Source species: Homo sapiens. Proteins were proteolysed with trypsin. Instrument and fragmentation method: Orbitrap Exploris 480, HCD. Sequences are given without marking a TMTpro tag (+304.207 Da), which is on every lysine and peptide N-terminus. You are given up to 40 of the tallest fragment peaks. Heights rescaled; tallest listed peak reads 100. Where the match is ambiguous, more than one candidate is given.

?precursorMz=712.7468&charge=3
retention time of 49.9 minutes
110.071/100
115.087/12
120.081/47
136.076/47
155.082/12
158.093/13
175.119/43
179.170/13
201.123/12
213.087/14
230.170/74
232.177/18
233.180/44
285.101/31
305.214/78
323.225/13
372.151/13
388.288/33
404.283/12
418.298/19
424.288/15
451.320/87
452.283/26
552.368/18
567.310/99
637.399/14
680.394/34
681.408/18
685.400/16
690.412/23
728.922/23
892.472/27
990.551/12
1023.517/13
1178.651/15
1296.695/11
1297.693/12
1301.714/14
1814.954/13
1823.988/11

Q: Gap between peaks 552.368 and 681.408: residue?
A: Gap 129.040: glutamate (E), residue mass 129.043.

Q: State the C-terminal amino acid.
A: The residue is lysine (K).

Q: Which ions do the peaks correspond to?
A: {"451.320": "y1+ +K", "552.368": "y2+ +T", "681.408": "y3+ +E", "728.922": "y7++", "452.283": "b1+ +F", "567.310": "b2+ +D", "680.394": "b3+ +L", "892.472": "b5+ +PD", "1023.517": "b6+ +M", "424.288": "a1+", "120.081": "Imm-F", "305.214": "whole tag"}

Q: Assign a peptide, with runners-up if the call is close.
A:
1. FDLPDMKETK (confidence 0.99)

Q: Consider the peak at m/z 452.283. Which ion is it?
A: You are looking at b1+ at m/z 452.283, which corresponds to the first residue (F), charge 1+.